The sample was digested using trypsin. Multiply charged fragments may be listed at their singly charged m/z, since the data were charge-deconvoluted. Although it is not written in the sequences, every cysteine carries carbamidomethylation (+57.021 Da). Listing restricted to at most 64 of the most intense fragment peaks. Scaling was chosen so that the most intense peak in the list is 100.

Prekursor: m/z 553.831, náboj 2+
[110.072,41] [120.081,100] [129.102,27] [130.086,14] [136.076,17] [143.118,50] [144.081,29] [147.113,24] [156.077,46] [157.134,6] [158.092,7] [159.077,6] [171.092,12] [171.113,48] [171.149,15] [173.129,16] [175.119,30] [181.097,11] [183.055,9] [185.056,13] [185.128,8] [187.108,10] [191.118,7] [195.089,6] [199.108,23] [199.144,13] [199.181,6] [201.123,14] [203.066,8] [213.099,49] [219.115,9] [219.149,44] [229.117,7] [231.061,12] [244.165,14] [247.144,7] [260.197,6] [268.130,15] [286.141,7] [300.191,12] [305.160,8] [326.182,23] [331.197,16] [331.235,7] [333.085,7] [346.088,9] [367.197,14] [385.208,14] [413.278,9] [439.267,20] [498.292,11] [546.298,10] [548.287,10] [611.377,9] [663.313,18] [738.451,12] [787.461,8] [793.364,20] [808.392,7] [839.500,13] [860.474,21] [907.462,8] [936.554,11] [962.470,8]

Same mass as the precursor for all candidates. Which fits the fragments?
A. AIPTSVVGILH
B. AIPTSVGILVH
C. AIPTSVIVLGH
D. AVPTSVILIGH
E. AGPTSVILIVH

D fits best. The b and y ions that match come to 3 for A, 2 for B, 4 for C, 8 for D and 1 for E.

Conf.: almost certain, 99%
Fragment assignments: 110.072: imm(H), 143.118: a2, 156.077: y1, 171.113: b2, 195.089: y2-H2O, 213.099: y2, 268.130: internal PTS-H2O, 286.141: internal PTS, 300.191: internal SVI, 326.182: y3, 385.208: internal VPTS, 413.278: internal SVIL, 439.267: y4, 498.292: internal PTSVI, 611.377: internal PTSVIL, 738.451: y7, 839.500: y8, 936.554: y9